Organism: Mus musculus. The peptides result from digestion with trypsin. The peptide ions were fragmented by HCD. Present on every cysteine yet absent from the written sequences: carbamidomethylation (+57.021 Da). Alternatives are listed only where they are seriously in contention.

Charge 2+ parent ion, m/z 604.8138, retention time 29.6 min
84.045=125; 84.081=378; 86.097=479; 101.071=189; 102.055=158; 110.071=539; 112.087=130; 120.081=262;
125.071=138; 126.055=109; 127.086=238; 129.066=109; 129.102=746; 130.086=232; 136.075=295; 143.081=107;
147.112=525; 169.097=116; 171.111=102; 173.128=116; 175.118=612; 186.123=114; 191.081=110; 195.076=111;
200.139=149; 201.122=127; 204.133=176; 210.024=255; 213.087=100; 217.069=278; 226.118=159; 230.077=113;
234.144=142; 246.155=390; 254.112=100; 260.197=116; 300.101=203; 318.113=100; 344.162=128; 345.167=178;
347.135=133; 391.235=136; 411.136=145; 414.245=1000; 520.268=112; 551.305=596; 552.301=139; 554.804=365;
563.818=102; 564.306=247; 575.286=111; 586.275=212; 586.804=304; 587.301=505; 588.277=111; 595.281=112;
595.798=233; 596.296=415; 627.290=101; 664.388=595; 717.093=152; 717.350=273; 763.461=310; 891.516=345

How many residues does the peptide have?
10 residues long.

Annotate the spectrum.
175.118 (y1 +R) | 246.155 (y2 +A) | 414.245 (y4 +PA) | 551.305 (y5 +H) | 664.388 (y6 +L) | 763.461 (y7 +V) | 891.516 (y8 +Q) | 318.113 (b2 +[Acetyl]-QM[Oxidation]) | 254.112 (b2-CH4SO) | 300.101 (b2-H2O) | 143.081 (a1) | 596.296 (prec-NH3^2) | 84.045 (Q-NH3 immonium) | 86.097 (L/I immonium) | 101.071 (Q immonium) | 110.071 (H immonium) | 112.087 (R-NH3 immonium)

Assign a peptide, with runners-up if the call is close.
[Acetyl]-QM[Oxidation]QVLHPAAR
How sure: 0.85

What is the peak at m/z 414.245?
Peak m/z 414.245 -> y4: the last 4 residues (PAAR), charge 1+.

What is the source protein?
T-complex protein 1 subunit delta (Cct4, P80315), residues 80 to 89.

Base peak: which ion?
m/z 414.245 is assigned as y4, that is, the last 4 residues (PAAR), charge 1+.